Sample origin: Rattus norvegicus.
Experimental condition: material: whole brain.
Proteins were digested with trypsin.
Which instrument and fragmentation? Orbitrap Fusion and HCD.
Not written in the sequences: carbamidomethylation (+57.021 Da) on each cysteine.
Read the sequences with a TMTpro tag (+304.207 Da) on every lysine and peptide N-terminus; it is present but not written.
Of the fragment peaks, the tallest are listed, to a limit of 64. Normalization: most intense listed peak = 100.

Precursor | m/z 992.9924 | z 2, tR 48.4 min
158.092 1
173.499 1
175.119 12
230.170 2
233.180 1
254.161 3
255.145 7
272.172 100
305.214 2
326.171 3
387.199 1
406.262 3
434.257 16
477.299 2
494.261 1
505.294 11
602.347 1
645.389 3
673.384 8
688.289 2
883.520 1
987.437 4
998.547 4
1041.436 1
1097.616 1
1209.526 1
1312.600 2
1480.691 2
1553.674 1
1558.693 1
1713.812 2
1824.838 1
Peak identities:
y1-NH3	158.092
y1	175.119
y2-H2O	254.161
y2-NH3	255.145
y2	272.172
whole tag	305.214
internal PLD	326.171
y3	387.199
a1	406.262
b1	434.257
a2	477.299
internal PAPLD	494.261
b2	505.294
b3	602.347
a4	645.389
b4	673.384
y6	688.289
b6	883.520
y9	987.437
b7	998.547
b8	1097.616
y12	1312.600
y14	1480.691
b14	1713.812
Peptide matches:
1) EAPAPLDVAEGEDDPR: 0.99
Error: -0.4 ppm | Bonds covered: 11 of 15 | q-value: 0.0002 | Source protein: Phosphoinositide phospholipase C (Plcl1, A6IP21) | Location: 9-24 | Residues whose order the peaks leave open: P5-L6, A9-E10, G11-D13